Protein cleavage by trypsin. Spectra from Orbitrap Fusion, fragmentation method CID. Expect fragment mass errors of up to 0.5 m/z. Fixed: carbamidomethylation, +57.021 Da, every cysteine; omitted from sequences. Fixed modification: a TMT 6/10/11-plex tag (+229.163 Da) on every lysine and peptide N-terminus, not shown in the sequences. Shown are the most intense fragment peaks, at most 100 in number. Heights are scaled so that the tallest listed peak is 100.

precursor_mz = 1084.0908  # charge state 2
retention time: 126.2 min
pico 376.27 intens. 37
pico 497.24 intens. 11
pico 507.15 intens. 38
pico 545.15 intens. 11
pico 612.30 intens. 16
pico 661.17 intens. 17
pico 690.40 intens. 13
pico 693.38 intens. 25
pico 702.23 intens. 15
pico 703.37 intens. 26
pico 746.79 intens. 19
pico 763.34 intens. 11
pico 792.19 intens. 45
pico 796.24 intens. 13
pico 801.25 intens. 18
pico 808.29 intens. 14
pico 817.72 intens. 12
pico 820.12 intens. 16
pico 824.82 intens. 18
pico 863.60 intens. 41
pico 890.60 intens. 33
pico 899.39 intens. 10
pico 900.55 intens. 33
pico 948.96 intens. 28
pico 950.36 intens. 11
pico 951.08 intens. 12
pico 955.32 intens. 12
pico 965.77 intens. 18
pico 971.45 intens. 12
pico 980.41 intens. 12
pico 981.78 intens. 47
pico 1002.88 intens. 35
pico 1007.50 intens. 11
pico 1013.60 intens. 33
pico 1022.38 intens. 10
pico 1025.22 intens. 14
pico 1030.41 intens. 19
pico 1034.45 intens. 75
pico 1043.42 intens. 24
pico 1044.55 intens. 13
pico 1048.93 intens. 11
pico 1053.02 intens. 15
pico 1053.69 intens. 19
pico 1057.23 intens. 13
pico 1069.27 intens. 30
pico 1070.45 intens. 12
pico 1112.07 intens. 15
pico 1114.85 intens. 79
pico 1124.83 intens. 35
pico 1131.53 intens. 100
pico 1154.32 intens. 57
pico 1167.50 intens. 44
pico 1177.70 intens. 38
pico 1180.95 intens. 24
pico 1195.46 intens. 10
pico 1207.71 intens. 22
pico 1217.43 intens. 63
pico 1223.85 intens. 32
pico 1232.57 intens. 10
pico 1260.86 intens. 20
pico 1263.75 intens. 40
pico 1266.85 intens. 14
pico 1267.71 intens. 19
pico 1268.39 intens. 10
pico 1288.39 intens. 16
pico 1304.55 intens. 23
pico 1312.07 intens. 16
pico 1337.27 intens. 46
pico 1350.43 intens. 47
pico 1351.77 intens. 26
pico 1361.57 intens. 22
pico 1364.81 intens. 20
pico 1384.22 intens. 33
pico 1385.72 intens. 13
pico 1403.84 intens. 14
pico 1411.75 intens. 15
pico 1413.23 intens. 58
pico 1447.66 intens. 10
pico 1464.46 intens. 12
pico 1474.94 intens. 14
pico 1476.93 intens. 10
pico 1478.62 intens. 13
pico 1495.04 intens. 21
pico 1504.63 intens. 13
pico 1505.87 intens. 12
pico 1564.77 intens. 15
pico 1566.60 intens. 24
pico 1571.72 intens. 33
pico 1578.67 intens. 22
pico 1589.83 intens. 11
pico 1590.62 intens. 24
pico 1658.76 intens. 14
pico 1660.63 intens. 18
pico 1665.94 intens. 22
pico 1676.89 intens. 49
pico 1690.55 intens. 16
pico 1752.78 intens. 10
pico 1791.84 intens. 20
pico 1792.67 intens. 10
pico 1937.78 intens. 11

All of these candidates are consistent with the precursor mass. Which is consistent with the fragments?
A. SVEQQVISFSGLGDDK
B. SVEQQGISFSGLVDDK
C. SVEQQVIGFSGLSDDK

Chosen: C (SVEQQVIGFSGLSDDK).

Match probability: 0.99
What each peak is: y1 = 376.27, y4 = 693.38, y6 = 863.60, y10 = 1267.71, b6 = 900.55, b7 = 1013.60, b12 = 1474.94, b14 = 1676.89, b15 = 1791.84, b8-NH3 = 1053.69, b15 isotope = 1792.67